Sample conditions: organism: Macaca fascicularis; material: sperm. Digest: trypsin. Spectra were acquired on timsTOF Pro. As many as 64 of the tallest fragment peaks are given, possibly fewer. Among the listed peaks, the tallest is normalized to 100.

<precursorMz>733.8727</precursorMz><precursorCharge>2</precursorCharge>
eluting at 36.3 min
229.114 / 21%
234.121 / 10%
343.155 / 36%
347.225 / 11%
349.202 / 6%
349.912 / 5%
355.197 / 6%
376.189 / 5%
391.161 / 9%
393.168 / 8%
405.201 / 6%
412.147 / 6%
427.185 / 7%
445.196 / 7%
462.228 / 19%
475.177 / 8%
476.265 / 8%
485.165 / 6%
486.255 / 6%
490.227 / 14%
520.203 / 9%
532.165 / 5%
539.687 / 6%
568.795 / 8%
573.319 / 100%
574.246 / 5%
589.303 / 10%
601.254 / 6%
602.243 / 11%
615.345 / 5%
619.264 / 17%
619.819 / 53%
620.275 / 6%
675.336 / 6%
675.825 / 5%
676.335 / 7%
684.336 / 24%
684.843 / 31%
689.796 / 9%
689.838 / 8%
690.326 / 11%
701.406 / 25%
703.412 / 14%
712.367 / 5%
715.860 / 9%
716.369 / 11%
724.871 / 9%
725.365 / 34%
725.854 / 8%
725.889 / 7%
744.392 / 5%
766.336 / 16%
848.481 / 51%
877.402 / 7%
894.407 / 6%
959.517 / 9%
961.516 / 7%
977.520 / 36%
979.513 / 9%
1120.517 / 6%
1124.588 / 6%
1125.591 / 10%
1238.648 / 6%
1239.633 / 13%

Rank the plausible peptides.
  VENFEFKPELSK [very strong]

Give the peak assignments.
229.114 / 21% [b2]
234.121 / 10% [n/a]
343.155 / 36% [b3]
347.225 / 11% [y3]
349.202 / 6% [n/a]
349.912 / 5% [n/a]
355.197 / 6% [n/a]
376.189 / 5% [n/a]
391.161 / 9% [n/a]
393.168 / 8% [n/a]
405.201 / 6% [n/a]
412.147 / 6% [n/a]
427.185 / 7% [n/a]
445.196 / 7% [n/a]
462.228 / 19% [a4]
475.177 / 8% [n/a]
476.265 / 8% [y4]
485.165 / 6% [n/a]
486.255 / 6% [n/a]
490.227 / 14% [b4]
520.203 / 9% [n/a]
532.165 / 5% [n/a]
539.687 / 6% [n/a]
568.795 / 8% [n/a]
573.319 / 100% [y5]
574.246 / 5% [n/a]
589.303 / 10% [n/a]
601.254 / 6% [b5-18]
602.243 / 11% [b5-17]
615.345 / 5% [n/a]
619.264 / 17% [b5]
619.819 / 53% [y10(2+)]
620.275 / 6% [n/a]
675.336 / 6% [y11-18(2+)]
675.825 / 5% [y11-17(2+)]
676.335 / 7% [n/a]
684.336 / 24% [y11(2+)]
684.843 / 31% [y11(2+) 13C]
689.796 / 9% [n/a]
689.838 / 8% [n/a]
690.326 / 11% [n/a]
701.406 / 25% [y6]
703.412 / 14% [n/a]
712.367 / 5% [n/a]
715.860 / 9% [n/a]
716.369 / 11% [n/a]
724.871 / 9% [prec-18(2+)]
725.365 / 34% [prec-17(2+)]
725.854 / 8% [n/a]
725.889 / 7% [n/a]
744.392 / 5% [n/a]
766.336 / 16% [b6]
848.481 / 51% [y7]
877.402 / 7% [b7-17]
894.407 / 6% [n/a]
959.517 / 9% [y8-18]
961.516 / 7% [n/a]
977.520 / 36% [y8]
979.513 / 9% [n/a]
1120.517 / 6% [b9]
1124.588 / 6% [y9]
1125.591 / 10% [n/a]
1238.648 / 6% [y10]
1239.633 / 13% [n/a]

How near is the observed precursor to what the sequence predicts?
A theoretical m/z of 733.8799 puts the error at -9.8 ppm.

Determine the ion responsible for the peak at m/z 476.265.
The m/z 476.265 peak is y4, meaning the last 4 residues (ELSK), charge 1+.

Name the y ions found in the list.
y3, y4, y5, y6, y7, y8, y9, y10 and y11.

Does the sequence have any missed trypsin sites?
Zero.